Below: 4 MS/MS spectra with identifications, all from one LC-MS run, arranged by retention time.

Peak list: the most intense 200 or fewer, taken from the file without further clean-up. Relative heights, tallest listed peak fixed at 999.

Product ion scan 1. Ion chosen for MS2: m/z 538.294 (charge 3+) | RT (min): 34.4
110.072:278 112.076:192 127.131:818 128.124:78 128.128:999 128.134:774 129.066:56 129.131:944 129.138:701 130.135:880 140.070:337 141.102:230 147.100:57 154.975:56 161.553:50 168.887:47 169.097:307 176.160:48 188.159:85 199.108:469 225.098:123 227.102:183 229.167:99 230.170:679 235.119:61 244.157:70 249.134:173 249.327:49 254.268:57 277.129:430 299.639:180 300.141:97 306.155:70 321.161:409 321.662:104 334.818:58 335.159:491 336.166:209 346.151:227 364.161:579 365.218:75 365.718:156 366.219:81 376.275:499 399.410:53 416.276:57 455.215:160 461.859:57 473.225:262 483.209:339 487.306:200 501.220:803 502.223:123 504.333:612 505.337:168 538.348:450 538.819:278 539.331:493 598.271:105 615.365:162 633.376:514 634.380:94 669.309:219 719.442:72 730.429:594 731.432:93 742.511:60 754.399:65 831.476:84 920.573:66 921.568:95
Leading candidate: (+42.01)-PHSHPALTPEQK(+229.16) (firm, 99%)
Stretches of unproven order: none
Interpreted peaks: [(128.13, "reporter ion"), (129.13, "reporter ion"), (130.14, "reporter ion"), (127.13, "reporter ion"), (501.22, "b_4"), (128.13, "reporter ion"), (129.14, "reporter ion"), (230.17, "whole tag"), (504.33, "y_2"), (730.43, "y_4"), (364.16, "b_3"), (633.38, "y_3"), (376.28, "y_1"), (335.16, "b_6^2"), (199.11, "TP internal"), (277.13, "b_2"), (483.21, "b_4-18"), (140.07, "b_1"), (169.10, "PA internal"), (110.07, "imm. H"), (473.23, "a_4"), (141.10, "PA-28 internal"), (346.15, "b_3-18"), (669.31, "b_6"), (336.17, "a_3"), (487.31, "y_2-17"), (112.08, "a_1"), (227.10, "PE internal"), (299.64, "b_5^2"), (249.13, "a_2"), (505.34, "y_2+i"), (615.37, "y_3-18"), (365.72, "y_4^2"), (225.10, "HS internal"), (502.22, "b_4+i"), (598.27, "b_5"), (300.14, "b_5^2+i"), (634.38, "y_3+i"), (731.43, "y_4+i"), (831.48, "y_5"), (366.22, "y_4^2+i"), (128.12, "reporter ion"), (244.16, "y_2-17^2"), (306.16, "HPA internal"), (235.12, "HP internal")]

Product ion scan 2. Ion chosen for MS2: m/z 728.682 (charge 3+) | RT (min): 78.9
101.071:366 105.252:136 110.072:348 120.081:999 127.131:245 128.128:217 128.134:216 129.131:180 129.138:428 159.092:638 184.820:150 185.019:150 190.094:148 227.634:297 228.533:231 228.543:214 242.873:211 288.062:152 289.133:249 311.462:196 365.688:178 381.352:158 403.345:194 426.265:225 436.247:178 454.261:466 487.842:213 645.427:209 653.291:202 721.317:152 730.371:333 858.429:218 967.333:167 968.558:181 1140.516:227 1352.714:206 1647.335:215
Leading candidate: (+229.16)-SHFEQWGTLTDC(+45.99)VVMR (good, 90%)
Stretches of unproven order: S1-H2, F3-E4, G7-D11, C12-R16
Interpreted peaks: [(120.08, "imm. F"), (159.09, "imm. W"), (454.26, "b_2"), (129.14, "reporter ion"), (101.07, "imm. Q"), (110.07, "imm. H"), (730.37, "b_4"), (227.63, "b_2^2"), (289.13, "y_2-17"), (127.13, "reporter ion"), (1140.52, "y_10"), (426.27, "a_2"), (858.43, "b_5"), (128.13, "reporter ion"), (128.13, "reporter ion"), (653.29, "y_5"), (129.13, "reporter ion"), (365.69, "b_4^2"), (436.25, "b_2-18")]

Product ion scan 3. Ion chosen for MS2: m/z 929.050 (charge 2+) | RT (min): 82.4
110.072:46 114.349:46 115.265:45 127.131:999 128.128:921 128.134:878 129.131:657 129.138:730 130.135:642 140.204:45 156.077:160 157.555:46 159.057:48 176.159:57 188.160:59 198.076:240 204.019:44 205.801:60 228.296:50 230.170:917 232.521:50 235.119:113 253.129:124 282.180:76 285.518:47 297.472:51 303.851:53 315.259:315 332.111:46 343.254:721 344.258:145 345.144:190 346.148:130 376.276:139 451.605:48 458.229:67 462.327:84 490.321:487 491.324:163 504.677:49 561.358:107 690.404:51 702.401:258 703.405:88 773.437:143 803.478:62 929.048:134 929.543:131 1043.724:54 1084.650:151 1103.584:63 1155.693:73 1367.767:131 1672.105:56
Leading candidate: (+229.16)-LFPDAPLALEANK(+229.16) (firm, 99%)
Stretches of unproven order: P3-D4, P6-A8
Interpreted peaks: [(127.13, "reporter ion"), (128.13, "reporter ion"), (230.17, "whole tag"), (128.13, "reporter ion"), (129.14, "reporter ion"), (343.25, "b_1"), (129.13, "reporter ion"), (130.14, "reporter ion"), (490.32, "b_2"), (315.26, "a_1"), (702.40, "b_4"), (491.32, "b_2+i"), (1084.65, "y_8"), (344.26, "b_1+i"), (773.44, "b_5"), (376.28, "y_1"), (929.05, "parent^2"), (1367.77, "b_11"), (929.54, "parent^2+i"), (561.36, "y_3"), (703.41, "b_4+i"), (462.33, "a_2"), (282.18, "APL internal"), (1155.69, "y_9"), (803.48, "y_5"), (690.40, "y_4")]

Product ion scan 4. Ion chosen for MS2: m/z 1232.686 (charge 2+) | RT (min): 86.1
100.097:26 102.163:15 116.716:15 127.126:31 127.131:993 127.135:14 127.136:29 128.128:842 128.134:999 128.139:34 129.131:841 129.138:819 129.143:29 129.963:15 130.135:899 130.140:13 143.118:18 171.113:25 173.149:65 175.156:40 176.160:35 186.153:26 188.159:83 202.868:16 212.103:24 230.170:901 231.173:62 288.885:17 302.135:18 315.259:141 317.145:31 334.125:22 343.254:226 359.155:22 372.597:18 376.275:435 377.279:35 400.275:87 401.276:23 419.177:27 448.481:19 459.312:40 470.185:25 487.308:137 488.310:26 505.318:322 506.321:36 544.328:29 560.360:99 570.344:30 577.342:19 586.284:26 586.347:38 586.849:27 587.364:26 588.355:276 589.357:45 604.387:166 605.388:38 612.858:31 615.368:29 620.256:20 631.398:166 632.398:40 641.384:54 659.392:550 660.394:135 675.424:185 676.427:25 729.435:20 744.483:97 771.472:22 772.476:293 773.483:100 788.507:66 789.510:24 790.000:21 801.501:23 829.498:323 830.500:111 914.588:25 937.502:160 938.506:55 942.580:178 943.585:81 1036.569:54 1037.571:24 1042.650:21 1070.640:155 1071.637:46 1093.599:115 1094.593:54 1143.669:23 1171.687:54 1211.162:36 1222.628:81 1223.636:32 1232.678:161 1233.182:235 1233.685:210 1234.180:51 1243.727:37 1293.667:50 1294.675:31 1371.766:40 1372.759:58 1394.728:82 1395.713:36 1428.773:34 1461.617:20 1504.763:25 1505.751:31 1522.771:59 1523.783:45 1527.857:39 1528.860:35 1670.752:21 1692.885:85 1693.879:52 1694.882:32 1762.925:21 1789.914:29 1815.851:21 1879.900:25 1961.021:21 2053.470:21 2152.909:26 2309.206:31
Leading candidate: (+229.16)-LGSTAIGIQTAEGVC(+45.99)LAVEK(+229.16) (firm, 99%)
Stretches of unproven order: none
Interpreted peaks: [(128.13, "reporter ion"), (127.13, "reporter ion"), (230.17, "whole tag"), (130.14, "reporter ion"), (128.13, "reporter ion"), (129.13, "reporter ion"), (129.14, "reporter ion"), (659.39, "b_5"), (376.28, "y_1"), (829.50, "b_7"), (505.32, "y_2"), (772.48, "b_6"), (588.36, "b_4"), (1233.18, "parent^2+i"), (343.25, "b_1"), (1233.69, "parent^2+2i"), (675.42, "y_4"), (942.58, "b_8"), (631.40, "a_5"), (604.39, "y_3"), (1232.68, "parent^2"), (937.50, "y_6"), (1070.64, "b_9"), (315.26, "a_1"), (487.31, "b_3"), (660.39, "b_5+i"), (1093.60, "y_8"), (830.50, "b_7+i"), (773.48, "b_6+i"), (560.36, "a_4"), (744.48, "a_6"), (400.28, "b_2"), (1692.89, "y_14"), (1394.73, "y_11"), (1222.63, "y_9"), (943.59, "b_8+i"), (788.51, "y_5"), (231.17, "whole tag+i"), (1522.77, "y_12"), (1372.76, "b_12+i"), (938.51, "y_6+i"), (1094.59, "y_8+i"), (1036.57, "y_7"), (1171.69, "b_10"), (641.38, "b_5-18"), (1693.88, "y_14+i"), (1234.18, "parent^2+3i"), (1293.67, "y_10"), (1071.64, "b_9+i"), (589.36, "b_4+i"), (1523.78, "y_12+i"), (1371.77, "b_12"), (459.31, "a_3"), (632.40, "a_5+i"), (1527.86, "b_14"), (605.39, "y_3+i"), (506.32, "y_2+i"), (1528.86, "b_14+i"), (377.28, "y_1+i"), (128.14, "reporter ion"), (1694.88, "y_14+2i"), (1223.64, "y_9+i"), (1505.75, "y_12-17"), (127.13, "reporter ion"), (1294.68, "y_10+i"), (317.15, "GSTA internal"), (570.34, "b_4-18"), (129.14, "reporter ion"), (127.14, "reporter ion"), (419.18, "GVC(+45.99)L internal"), (587.36, "y_3-17"), (488.31, "b_3+i"), (171.11, "IG internal"), (676.43, "y_4+i"), (1504.76, "y_12-18"), (914.59, "a_8"), (789.51, "y_5+i"), (1037.57, "y_7+i"), (401.28, "b_2+i"), (801.50, "a_7"), (359.16, "TAEG internal"), (334.13, "C(+45.99)LA internal"), (1961.02, "y_17-17"), (1042.65, "a_9"), (302.14, "TAE internal"), (143.12, "IG-28 internal"), (127.14, "reporter ion"), (130.14, "reporter ion")]

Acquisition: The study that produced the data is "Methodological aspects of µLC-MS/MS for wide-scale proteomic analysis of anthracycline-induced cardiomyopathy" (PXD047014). The sample material stems from Oryctolagus cuniculus. Sample conditions: strain: New Zealand White; material: left ventricular myocardium; tmt channels: daunorubicin-treated and saline control, 3 animals each. Peptides were generated by digestion with trypsin. Mass spectrometer Q Exactive, fragmentation HCD.